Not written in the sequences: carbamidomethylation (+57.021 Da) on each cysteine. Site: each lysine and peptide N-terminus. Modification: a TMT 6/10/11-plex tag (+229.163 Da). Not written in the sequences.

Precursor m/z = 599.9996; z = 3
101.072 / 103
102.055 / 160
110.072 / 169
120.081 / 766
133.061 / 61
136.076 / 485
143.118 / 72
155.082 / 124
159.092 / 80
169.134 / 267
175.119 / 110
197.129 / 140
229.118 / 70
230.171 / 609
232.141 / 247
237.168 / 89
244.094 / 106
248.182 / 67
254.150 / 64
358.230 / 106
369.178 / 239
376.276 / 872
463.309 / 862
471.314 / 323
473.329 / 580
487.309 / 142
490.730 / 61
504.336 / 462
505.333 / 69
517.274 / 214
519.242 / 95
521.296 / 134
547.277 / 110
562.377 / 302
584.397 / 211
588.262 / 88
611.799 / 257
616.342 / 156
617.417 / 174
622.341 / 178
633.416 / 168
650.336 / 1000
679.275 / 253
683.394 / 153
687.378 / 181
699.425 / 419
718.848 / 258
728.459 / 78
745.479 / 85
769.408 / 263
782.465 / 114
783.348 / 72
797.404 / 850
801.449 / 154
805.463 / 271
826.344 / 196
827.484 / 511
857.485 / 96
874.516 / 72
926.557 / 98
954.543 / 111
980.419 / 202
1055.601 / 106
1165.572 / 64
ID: GSFEFPVGDAVSK
How sure: 99%
Calculated mass: 1796.9714 Da | Error: +3.1 ppm | Intensity explained: 45% | Bonds covered: 8 of 12 | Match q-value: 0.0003
Fragment annotation:
  102.055 imm E
  120.081 imm F
  230.171 intact tag
  244.094 internal GDA
  254.150 internal PVG
  369.178 internal PVGD
  376.276 y1
  463.309 y2
  521.296 b3
  562.377 y3
  622.341 a4
  633.416 y4
  650.336 b4
  769.408 a5
  797.404 b5
  805.463 y6
  1165.572 b9

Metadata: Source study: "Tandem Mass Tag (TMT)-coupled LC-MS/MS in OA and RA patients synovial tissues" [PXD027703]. The sample originates from Homo sapiens. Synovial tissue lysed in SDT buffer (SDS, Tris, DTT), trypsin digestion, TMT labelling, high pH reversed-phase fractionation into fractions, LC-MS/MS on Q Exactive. Sample details: run type: fraction series; material: synovial tissue; mixed groups: rheumatoid arthritis pools and osteoarthritis pools; extract: high pH reversed-phase peptide fraction. The enzyme used for digestion was trypsin. Instrument: Q Exactive (fragmentation by HCD).